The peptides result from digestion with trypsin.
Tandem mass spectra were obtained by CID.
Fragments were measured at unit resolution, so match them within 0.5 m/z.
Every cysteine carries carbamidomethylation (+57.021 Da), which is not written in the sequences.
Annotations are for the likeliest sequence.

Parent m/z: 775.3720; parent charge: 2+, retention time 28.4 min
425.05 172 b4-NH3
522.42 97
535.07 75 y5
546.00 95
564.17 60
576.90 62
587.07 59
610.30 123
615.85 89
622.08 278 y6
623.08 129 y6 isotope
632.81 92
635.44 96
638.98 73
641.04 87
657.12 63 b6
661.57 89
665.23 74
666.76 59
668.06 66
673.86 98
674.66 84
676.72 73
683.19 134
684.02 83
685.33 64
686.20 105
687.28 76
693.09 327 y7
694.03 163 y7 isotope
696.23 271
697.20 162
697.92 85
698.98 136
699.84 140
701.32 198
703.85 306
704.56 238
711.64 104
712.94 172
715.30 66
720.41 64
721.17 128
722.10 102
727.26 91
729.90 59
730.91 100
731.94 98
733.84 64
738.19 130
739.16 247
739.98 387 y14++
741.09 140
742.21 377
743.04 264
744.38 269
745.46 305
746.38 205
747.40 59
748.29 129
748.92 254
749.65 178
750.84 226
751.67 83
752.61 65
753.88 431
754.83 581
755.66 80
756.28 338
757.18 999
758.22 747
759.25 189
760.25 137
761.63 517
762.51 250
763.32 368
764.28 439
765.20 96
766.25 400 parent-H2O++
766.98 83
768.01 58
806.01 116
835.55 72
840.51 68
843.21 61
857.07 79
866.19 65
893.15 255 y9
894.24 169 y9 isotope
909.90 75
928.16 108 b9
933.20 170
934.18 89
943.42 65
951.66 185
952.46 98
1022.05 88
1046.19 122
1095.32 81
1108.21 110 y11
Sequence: ALEQSQSLASDADSK
Estimated confidence: 98%
Also possible: none in contention
Modified residues: none | Chemical formula: C62H104N18O28 | Calculated mass: 1548.7267 Da | Mass error: +1.7 ppm | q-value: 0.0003 | Residues the ladder does not order: L2-Q4, S5-Q6, S7-L8, D11-K15